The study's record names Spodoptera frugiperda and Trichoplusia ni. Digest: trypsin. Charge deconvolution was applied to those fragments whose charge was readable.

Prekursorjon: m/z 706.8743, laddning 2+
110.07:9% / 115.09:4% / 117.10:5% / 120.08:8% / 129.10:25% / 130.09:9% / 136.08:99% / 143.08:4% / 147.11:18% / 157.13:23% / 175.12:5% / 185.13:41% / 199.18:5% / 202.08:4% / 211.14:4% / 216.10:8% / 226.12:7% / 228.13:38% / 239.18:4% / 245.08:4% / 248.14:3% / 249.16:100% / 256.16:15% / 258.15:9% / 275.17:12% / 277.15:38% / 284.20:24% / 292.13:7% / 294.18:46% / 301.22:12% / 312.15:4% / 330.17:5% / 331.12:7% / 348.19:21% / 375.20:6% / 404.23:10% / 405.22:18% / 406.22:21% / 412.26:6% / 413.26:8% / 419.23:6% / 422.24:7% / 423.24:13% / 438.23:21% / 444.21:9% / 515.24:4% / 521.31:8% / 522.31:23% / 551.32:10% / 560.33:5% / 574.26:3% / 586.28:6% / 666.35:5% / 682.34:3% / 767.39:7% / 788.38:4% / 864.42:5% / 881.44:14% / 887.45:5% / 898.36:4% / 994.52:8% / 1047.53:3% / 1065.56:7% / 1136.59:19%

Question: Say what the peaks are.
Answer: {"y1 +K": 147.11, "y2 +Q": 275.17, "y3 +Y": 438.23, "y4 +I": 551.32, "y5 +D": 666.35, "y6 +T": 767.39, "y7 +N": 881.44, "y8 +L": 994.52, "y9 +A": 1065.56, "y10 +A": 1136.59, "b2 +YI": 277.15, "b3 +A": 348.19, "b4 +A": 419.23, "y1-H2O": 129.10, "y1-NH3": 130.09, "y2-NH3": 258.15, "y7-NH3": 864.42, "a2": 249.16, "internal-AA-CO": 115.09, "internal-AA": 143.08, "internal-IA-CO": 157.13, "internal-IA": 185.13, "internal-NT": 216.10, "internal-LN": 228.13, "internal-IAA": 256.16, "internal-YQ": 292.13, "internal-TDI-H2O": 312.15, "internal-TDI": 330.17, "internal-NTD": 331.12, "internal-LNTD": 444.21, "immonium Y": 136.08}

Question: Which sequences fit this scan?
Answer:
  YIAALNTDIYQK	very high

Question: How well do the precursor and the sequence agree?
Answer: Theoretical m/z = 706.8746, thus error = -0.5 ppm.

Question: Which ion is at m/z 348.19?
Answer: m/z 348.19: b3, the first 3 residues (YIA), charge 1+.

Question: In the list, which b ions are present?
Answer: b2, b3 and b4.

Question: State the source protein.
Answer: Leucine-rich PPR motif-containing protein, mitochondrial (LOC118271969, A0A9R0EXM1, Spodoptera frugiperda), residues 89 to 100; number of other genes with the same peptide: 1.